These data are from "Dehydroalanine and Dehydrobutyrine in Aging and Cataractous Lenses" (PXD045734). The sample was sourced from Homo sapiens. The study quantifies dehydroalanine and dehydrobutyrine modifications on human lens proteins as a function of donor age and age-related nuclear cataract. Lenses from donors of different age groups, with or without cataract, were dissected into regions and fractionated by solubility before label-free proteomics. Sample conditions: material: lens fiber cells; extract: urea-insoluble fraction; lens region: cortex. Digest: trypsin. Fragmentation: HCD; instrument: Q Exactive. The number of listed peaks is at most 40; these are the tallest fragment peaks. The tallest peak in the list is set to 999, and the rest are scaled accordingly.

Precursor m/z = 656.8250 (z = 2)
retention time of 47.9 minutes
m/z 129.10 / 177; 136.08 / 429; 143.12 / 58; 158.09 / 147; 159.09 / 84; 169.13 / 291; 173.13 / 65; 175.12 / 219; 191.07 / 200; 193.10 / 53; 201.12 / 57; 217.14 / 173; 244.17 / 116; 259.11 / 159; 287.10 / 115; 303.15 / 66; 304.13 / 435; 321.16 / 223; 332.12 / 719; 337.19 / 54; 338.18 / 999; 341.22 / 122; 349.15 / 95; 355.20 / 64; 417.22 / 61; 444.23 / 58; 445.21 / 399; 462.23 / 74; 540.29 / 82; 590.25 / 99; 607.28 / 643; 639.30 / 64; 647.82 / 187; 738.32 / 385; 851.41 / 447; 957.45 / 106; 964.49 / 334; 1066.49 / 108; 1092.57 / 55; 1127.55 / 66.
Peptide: (cam)-QYLLMPGDYR
Confidence: tentative, 40%
Competing matches: none of these (tentative, 60%)
Neutral mass: 1311.635 Da
Marked peaks:
m/z 129.10 / 177 none; 136.08 / 429 immonium Y; 143.12 / 58 none; 158.09 / 147 a1; 159.09 / 84 none; 169.13 / 291 none; 173.13 / 65 none; 175.12 / 219 y1; 191.07 / 200 none; 193.10 / 53 none; 201.12 / 57 none; 217.14 / 173 none; 244.17 / 116 none; 259.11 / 159 none; 287.10 / 115 none; 303.15 / 66 none; 304.13 / 435 none; 321.16 / 223 a2; 332.12 / 719 b2-NH3; 337.19 / 54 none; 338.18 / 999 y2; 341.22 / 122 none; 349.15 / 95 b2; 355.20 / 64 none; 417.22 / 61 none; 444.23 / 58 b3-H2O; 445.21 / 399 b3-NH3; 462.23 / 74 b3; 540.29 / 82 none; 590.25 / 99 y5-NH3; 607.28 / 643 y5; 639.30 / 64 none; 647.82 / 187 prec-H2O²⁺; 738.32 / 385 y6; 851.41 / 447 y7; 957.45 / 106 b8-H2O; 964.49 / 334 y8; 1066.49 / 108 none; 1092.57 / 55 none; 1127.55 / 66 y9.